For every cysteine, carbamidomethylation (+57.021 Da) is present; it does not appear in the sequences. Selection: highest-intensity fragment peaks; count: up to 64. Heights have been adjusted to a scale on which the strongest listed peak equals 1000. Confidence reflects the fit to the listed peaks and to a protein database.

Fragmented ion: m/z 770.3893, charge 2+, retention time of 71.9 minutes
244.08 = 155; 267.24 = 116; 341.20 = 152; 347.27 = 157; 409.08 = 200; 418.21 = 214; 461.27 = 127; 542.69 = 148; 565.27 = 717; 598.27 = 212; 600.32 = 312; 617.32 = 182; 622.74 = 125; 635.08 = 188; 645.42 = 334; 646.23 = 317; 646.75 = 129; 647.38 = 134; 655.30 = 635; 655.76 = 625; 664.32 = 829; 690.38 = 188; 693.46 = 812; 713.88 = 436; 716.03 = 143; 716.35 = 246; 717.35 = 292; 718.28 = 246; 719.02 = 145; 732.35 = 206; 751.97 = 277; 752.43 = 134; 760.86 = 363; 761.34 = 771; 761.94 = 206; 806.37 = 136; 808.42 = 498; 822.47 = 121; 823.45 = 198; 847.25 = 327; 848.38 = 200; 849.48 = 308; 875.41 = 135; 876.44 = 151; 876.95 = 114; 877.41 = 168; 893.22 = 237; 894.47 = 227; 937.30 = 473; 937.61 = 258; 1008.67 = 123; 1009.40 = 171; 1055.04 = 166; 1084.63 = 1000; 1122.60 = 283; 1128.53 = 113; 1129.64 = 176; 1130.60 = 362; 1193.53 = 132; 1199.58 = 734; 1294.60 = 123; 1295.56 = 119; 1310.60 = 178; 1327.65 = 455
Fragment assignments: {"347.27": "y3", "418.21": "y4", "565.27": "y5", "693.46": "y6", "808.42": "y7", "937.30": "y8", "1084.63": "y9", "542.69": "y9^2+", "1199.58": "y10", "600.32": "y10^2+", "1327.65": "y11", "664.32": "y11^2+", "713.88": "y12^2+", "341.20": "b3", "732.35": "b6", "1122.60": "b9", "1193.53": "b10", "1294.60": "b11", "1310.60": "y11-NH3", "761.34": "p-H2O^2+", "1295.56": "b11 M+1"}
Suggested sequence: LVQDFEDKFATAR
Confidence: very strong
PTMs: none | Formula: C69H106N18O22 | Backbone bonds with an ion: 11 of 12 | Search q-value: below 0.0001 | Measured neutral mass: 1538.764 Da

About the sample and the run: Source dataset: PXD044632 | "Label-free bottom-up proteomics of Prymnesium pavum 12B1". The sample was sourced from Prymnesium parvum. Recorded for this sample: strain: 12B1; material: lyophilized cell pellet; extract: tryptic peptides (urea/SDS lysate). The peptides come from proteins digested with trypsin. Spectra from Orbitrap Fusion, fragmentation method CID. Fragment masses are of low resolution, good to about 0.5 m/z.